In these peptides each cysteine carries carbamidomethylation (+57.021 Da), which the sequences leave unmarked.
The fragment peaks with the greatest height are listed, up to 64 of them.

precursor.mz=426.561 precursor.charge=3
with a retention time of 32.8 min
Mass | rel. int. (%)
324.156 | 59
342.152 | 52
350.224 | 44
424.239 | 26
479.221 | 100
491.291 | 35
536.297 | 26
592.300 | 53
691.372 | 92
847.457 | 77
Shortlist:
- LSTEGVVIHWH	near certain
Modifications: none
Elemental formula: C59H88N16O16
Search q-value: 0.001
Neutral mass: 1276.661 Da
Peptide ends: one end was not made by the enzyme
Assignments: 342.152: y2, 424.239: y7^2, 479.221: y3, 536.297: internal-VIHW, 592.300: y4, 691.372: y5, 847.457: y7

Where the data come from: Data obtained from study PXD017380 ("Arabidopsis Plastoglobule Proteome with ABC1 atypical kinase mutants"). Sample from Arabidopsis thaliana. Recorded for this sample: strain: Col-0; time: 2.5 weeks growth; medium: soil, 16 hour photoperiod. Enzyme used for proteolysis: trypsin. Measured on Q Exactive.